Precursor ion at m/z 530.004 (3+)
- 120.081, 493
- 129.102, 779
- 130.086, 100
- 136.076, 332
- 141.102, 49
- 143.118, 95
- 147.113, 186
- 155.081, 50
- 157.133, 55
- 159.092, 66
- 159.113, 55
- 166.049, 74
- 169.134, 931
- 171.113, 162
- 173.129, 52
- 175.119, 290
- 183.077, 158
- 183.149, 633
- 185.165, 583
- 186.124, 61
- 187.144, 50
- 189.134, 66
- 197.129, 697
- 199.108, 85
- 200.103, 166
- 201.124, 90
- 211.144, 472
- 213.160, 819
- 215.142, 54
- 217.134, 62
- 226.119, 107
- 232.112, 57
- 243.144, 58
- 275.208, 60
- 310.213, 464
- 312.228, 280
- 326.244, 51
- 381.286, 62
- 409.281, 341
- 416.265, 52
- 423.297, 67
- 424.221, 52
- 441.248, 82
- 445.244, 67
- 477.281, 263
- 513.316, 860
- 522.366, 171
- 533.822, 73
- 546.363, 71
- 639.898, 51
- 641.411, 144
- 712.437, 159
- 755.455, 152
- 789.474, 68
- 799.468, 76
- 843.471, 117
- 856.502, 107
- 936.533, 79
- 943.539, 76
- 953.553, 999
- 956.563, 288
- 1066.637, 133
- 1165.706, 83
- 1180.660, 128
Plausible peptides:
* LPVIVIPTNKPIQR: firm
Monoisotopic mass: 1586.9872 Da
Backbone bonds with an ion: 11 of 13
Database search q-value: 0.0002
Precursor neutral mass: 1586.990 Da
Order not fixed by the main ion series: L1-P2, I12-Q13
Peak assignments: 953.55 [y8], 513.32 [y4], 183.15 [a2], 211.14 [b2], 310.21 [b3], 409.28 [internal-PVIV], 175.12 [y1], 312.23 [internal-VIV], 477.28 [y8(2+)], 522.37 [b5], 755.46 [y6], 641.41 [y5], 1066.64 [y9], 856.50 [y7], 1165.71 [y10], 441.25 [internal-PTNK], 936.53 [y8-NH3], 533.82 [y9(2+)], 423.30 [b4], 416.27 [y3], 326.24 [internal-IVI], 639.90 [y11(2+)]

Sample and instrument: Proteolysis: trypsin. Run on Q Exactive HF, fragmented with HCD.